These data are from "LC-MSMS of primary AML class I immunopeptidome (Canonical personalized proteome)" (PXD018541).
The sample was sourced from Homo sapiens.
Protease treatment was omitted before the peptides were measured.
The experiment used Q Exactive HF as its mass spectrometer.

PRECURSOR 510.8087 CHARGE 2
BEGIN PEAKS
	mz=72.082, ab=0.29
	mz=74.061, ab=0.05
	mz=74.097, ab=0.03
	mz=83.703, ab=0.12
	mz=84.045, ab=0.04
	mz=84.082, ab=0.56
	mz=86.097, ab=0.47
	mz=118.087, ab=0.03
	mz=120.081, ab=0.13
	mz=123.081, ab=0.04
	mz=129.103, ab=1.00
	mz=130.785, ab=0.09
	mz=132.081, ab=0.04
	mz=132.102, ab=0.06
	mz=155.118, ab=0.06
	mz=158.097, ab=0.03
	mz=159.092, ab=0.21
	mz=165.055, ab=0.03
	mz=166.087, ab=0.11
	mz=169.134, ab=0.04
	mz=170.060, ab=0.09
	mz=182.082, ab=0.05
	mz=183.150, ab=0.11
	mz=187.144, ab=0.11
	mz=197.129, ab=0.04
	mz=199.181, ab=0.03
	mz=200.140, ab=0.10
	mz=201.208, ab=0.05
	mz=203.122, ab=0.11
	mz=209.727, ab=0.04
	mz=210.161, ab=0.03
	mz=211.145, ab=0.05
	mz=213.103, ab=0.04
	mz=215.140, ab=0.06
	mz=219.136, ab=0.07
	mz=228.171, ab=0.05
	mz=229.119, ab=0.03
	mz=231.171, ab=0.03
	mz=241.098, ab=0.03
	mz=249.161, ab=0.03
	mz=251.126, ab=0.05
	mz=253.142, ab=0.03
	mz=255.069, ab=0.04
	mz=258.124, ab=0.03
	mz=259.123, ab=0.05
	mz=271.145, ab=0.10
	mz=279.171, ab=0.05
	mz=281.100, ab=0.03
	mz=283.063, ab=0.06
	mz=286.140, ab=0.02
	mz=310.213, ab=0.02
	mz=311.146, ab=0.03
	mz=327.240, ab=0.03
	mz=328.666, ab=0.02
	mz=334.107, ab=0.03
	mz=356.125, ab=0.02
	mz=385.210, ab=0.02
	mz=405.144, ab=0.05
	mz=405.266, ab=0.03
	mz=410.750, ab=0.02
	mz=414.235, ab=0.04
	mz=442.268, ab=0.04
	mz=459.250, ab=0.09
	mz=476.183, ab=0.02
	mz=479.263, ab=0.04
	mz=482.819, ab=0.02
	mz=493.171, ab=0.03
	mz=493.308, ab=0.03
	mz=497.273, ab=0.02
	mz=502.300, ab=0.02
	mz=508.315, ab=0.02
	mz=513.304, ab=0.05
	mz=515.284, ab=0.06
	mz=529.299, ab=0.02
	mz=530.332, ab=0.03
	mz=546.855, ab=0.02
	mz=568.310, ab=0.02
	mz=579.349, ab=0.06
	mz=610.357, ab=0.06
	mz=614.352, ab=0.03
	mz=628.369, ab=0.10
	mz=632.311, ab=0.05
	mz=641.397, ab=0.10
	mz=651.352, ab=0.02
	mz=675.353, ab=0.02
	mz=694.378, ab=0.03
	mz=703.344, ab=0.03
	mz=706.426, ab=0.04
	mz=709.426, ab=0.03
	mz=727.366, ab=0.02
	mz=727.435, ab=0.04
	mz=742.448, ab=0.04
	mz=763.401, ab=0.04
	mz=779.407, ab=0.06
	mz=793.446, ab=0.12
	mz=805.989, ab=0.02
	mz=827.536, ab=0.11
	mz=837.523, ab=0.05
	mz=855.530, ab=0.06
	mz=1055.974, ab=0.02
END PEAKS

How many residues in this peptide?
It contains 9 residues.

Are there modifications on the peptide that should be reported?
No, there is none to report.

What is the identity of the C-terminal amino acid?
It is phenylalanine (F).

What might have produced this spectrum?
KVVDAKTIF, 99%

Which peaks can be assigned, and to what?
| m/z | ion |
|---|---|
| 72.08 | immonium V |
| 74.06 | immonium T |
| 84.08 | immonium K-NH3 |
| 86.10 | immonium L/I |
| 120.08 | immonium F |
| 166.09 | y1 |
| 210.16 | b2-H2O |
| 211.15 | b2-NH3 |
| 228.17 | b2 |
| 279.17 | y2 |
| 286.14 | internal VDA |
| 310.21 | b3-NH3 |
| 327.24 | b3 |
| 385.21 | internal VVDA |
| 414.24 | internal VDAK |
| 442.27 | b4 |
| 502.30 | prec-NH3²⁺ |
| 508.32 | y4 |
| 513.30 | b5 |
| 579.35 | y5 |
| 641.40 | b6 |
| 694.38 | y6 |
| 742.45 | b7 |
| 793.45 | y7 |
| 827.54 | a8 |
| 837.52 | b8-H2O |
| 855.53 | b8 |

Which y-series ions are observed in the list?
y1, y2, y4, y5, y6 and y7.

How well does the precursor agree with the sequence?
The calculated m/z equals 510.8080; accordingly, the error equals +1.3 ppm.